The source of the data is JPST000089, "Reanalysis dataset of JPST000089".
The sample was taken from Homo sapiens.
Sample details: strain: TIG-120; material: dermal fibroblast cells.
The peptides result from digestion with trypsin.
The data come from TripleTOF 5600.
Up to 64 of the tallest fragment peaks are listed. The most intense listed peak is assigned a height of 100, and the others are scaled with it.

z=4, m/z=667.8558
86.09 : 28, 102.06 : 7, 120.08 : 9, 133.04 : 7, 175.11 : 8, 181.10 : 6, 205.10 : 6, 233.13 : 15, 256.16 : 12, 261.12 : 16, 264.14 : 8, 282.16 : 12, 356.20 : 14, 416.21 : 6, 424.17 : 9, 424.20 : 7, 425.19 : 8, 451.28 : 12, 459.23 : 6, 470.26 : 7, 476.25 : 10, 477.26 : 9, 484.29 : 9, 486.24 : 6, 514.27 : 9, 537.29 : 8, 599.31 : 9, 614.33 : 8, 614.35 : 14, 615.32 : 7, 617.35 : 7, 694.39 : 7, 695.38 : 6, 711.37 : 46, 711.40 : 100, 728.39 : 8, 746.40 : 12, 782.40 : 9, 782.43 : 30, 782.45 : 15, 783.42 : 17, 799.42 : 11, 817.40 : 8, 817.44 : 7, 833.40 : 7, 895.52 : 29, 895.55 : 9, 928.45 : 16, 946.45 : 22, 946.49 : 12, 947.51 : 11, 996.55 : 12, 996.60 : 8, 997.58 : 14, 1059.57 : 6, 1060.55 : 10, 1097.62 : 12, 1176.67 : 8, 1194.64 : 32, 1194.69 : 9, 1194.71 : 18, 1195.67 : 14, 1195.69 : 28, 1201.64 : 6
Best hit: FGEGLLEAELAALC[Carbamidomethyl]PTTLAPYYLR
Probability: 99%
PTMs: carbamidomethylation on C14
Calculated monoisotopic mass: 2667.3618 Da
Backbone bonds with an ion: 16 of 23
Protein match: Heat shock protein beta-6 (HSPB6, O14558)
Organism: Homo sapiens
Residues whose order the peaks leave open: F1-G2, E3-L6, L13-C14, Y22-L23
Assigned peaks:
175.11	y1
451.28	y3
614.33	y4
711.37	y5
356.20	y5++
782.43	y6
895.52	y7
996.55	y8
1097.62	y9
1194.64	y10
205.10	b2
617.35	b6
746.40	b7
817.40	b8
946.45	b9
1059.57	b10
1201.64	b12
1176.67	y10-H2O
486.24	b5-H2O
599.31	b6-H2O
728.39	b7-H2O
799.42	b8-H2O
928.45	b9-H2O
484.29	internal PTTLA
102.06	imm E
120.08	imm F